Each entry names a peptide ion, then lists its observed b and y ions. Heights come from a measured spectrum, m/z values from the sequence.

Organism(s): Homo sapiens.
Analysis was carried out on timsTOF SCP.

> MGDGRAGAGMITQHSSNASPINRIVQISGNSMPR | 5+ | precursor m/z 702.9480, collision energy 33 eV
272.172(62) "y2" | 304.096(49) "b3" | 323.142(69) "b7^2" | 403.212(51) "y3" | 431.216(61) "y8^2"
490.244(50) "y4" | 588.256(60) "b6" | 604.287(68) "y5" | 661.309(48) "y6" | 679.372(50) "y12^2"
716.314(35) "b8" | 736.394(42) "y13^2" | 748.341(36) "y7" | 773.336(42) "b9" | 836.370(29) "b17^2"
841.462(41) "y15^2" | 861.425(59) "y8" | 871.888(100) "b18^2" | 884.978(87) "y16^2" | 904.376(59) "b10"
915.404(12) "b19^2" | 989.483(38) "y9" | 1021.034(30) "y19^2" | 1064.550(28) "y20^2"

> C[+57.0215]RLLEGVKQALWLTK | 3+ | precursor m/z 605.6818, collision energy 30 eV
248.160(53) "y2" | 272.157(52) "b4^2" | 336.679(21) "b5^2" | 414.723(100) "b7^2" | 430.223(87) "b3"
542.800(65) "b9^2" | 543.307(76) "b4" | 572.348(90) "y10^2" | 578.319(95) "b10^2" | 672.350(81) "b5"
693.411(15) "y12^2" | 727.900(66) "b12^2" | 729.371(48) "b6" | 731.445(74) "y6" | 828.440(58) "b7"
859.504(15) "y7" | 956.535(60) "b8"

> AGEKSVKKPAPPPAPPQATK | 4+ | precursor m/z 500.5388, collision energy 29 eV
248.160(55) "y2" | 258.108(43) "b3" | 272.658(55) "y5^2" | 319.198(51) "y3" | 321.184(77) "y6^2"
386.203(25) "b4" | 447.256(69) "y4" | 453.756(53) "y9^2" | 463.277(45) "b9^2" | 473.235(33) "b5"
498.795(51) "b10^2" | 544.309(84) "y5" | 547.322(9) "b11^2" | 572.304(72) "b6" | 595.848(19) "b12^2"
641.362(100) "y6" | 679.893(60) "b14^2" | 712.399(53) "y7"